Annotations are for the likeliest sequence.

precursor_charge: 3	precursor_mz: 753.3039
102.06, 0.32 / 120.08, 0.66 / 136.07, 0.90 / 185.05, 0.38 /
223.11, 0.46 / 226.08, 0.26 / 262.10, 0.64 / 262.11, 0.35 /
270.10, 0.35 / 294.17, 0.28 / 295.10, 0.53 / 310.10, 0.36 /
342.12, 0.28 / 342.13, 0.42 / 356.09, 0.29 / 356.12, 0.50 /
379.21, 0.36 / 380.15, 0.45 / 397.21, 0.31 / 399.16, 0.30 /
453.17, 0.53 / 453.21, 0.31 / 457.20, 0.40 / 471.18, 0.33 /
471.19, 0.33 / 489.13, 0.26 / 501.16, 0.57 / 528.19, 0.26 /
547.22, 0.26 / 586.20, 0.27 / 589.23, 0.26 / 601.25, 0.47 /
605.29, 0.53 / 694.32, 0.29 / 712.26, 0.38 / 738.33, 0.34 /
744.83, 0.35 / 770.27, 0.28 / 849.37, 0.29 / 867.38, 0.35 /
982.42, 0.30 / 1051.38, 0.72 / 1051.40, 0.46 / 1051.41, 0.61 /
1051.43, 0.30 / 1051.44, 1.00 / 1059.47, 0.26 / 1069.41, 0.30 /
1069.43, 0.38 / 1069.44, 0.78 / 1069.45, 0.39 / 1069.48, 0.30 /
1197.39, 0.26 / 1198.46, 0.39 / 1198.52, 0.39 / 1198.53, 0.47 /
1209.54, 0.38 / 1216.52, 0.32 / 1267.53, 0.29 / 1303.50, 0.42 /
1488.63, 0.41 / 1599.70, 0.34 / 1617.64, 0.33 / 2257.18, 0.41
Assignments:
mz,ion
102.06,a1
120.08,immonium F
262.10,y2
342.13,PED internal
379.21,b4-H2O
380.15,ESY internal
397.21,b4
471.18,PEDE internal
586.20,PEDED internal
605.29,b6-H2O
738.33,b7
770.27,y6
849.37,b8-H2O
867.38,b8
982.42,b9
1051.43,b10-H2O
1069.43,b10
1198.52,b11-H2O
1216.52,b11
1303.50,b12
1488.63,b14
1599.70,b15-H2O
1617.64,b15
Match: EPLGPEDEDSFSNAESYENE (high, 99%)
Elemental formula: C94H132N22O43 | Calculated monoisotopic mass: 2256.8819 Da | Error: +3.5 ppm | Share of listed intensity explained: 34% | Cleavages seen: 10 of 19 | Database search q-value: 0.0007 | Protein: B-lymphocyte antigen CD19 (CD19, P15391)

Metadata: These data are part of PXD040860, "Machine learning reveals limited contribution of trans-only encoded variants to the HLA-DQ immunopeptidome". Organism(s): Homo sapiens. Sample conditions: run type: fraction series; strain: IHW09031; material: HLA-homozygous B lymphoblastoid cells; medium: RPMI with 15% fetal bovine serum and sodium pyruvate; extract: HLA-DQ-bound peptides (SPVL3 antibody affinity eluate); fraction: RP-HPLC fraction 20. Peptides analyzed as is, no protease digest. The instrument used was TripleTOF 5600.